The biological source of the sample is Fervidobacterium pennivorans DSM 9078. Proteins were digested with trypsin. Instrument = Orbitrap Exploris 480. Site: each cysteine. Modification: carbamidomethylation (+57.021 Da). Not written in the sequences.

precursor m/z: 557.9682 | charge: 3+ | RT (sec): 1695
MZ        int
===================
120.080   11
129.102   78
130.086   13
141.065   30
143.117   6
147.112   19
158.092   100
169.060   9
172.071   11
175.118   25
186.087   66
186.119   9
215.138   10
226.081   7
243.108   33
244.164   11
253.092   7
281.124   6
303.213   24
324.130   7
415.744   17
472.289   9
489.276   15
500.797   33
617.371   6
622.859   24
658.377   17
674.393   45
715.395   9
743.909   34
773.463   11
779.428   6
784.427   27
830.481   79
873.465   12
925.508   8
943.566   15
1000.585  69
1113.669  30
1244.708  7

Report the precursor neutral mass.
The value is 1670.883 Da, the product of (m/z − 1.00728) and 3.

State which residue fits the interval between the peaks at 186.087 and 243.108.
Gap of 57.021 observed, consistent with residue mass 57.021 for glycine (G).

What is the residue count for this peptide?
17 amino acid residues.

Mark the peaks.
| m/z | ion |
|---|---|
| 158.092 | a2 |
| 169.060 | b2-NH3 |
| 172.071 | internal-GN |
| 175.118 | y1 |
| 186.087 | b2 |
| 226.081 | b3-NH3 |
| 243.108 | b3 |
| 303.213 | y2 |
| 415.744 | y8++ |
| 472.289 | y9++ |
| 489.276 | y4 |
| 500.797 | y10++ |
| 617.371 | y5 |
| 622.859 | y12++ |
| 658.377 | y13++ |
| 674.393 | y6 |
| 715.395 | y14++ |
| 743.909 | y15++ |
| 773.463 | y7 |
| 779.428 | y16++ |
| 830.481 | y8 |
| 943.566 | y9 |
| 1000.585 | y10 |
| 1113.669 | y11 |
| 1244.708 | y12 |

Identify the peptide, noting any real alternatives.
NAGNAMLGIGVGKGEKR, very strong